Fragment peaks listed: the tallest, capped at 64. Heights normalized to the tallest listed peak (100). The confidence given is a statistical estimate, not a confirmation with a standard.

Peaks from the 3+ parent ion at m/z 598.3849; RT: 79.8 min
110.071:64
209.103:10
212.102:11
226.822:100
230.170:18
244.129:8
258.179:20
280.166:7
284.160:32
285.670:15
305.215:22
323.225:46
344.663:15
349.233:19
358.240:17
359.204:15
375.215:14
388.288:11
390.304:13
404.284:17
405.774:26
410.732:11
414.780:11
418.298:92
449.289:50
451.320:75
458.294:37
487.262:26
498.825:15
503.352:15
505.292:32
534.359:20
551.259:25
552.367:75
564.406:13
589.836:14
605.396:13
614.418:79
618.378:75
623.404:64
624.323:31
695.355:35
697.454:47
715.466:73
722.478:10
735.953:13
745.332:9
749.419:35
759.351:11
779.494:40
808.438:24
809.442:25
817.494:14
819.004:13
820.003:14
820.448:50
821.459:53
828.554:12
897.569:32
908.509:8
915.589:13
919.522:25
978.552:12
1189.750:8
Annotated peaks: y1+ +K[TMTpro] = 451.32, y2+ +T = 552.37, y3+ +A = 623.40, y4+ +V = 722.48, y5+ +G = 779.49, b1+ +[TMTpro]-I = 418.30, b3+ +PV = 614.42, b4+ +T = 715.47, b5+ +I = 828.55, b6+ +S = 915.59, y2-H2O+ = 534.36, y3-H2O+ = 605.40, b4-H2O+ = 697.45, b6-H2O+ = 897.57, a1+ = 390.30, internal SVG = 244.13, tag ion = 305.22
Candidate peptides:
1) [TMTpro]-IPVTISVGVATK[TMTpro] (prob. 0.99)
PTMs: a TMTpro tag on the N-terminus and a TMTpro tag on K12
Calculated monoisotopic mass: 1792.1319 Da
Precursor error: +0.5 ppm
Matched intensity: 37%
Bond coverage: 10 of 11
From protein: diguanylate cyclase (Bd0742, Q6MPU8)
Location: 276-287
Measured neutral mass: 1792.133 Da
Probable second peptide in the scan: [TMTpro]-AELMAVLAHAGM[Oxidation]TR [z=3] - b2+ = 505.29, y5+ = 551.26, b3+ = 618.38, b4+ = 749.42, y7+ = 759.35, b6+ = 919.52

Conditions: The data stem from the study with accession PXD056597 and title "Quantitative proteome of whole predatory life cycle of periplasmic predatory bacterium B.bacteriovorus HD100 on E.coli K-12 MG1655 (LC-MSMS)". Species sampled: Bdellovibrio bacteriovorus HD100. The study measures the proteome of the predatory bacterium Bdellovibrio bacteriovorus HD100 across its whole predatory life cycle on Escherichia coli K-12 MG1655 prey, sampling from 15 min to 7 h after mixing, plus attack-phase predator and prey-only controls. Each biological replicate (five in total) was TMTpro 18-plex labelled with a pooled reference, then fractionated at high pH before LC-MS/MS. The sample: strain: HD100 and K-12 MG1655; material: cell pellet; genotype: wild type; medium: Ca/HEPES buffer. Digestion was done with trypsin. Acquired on Orbitrap Fusion Lumos.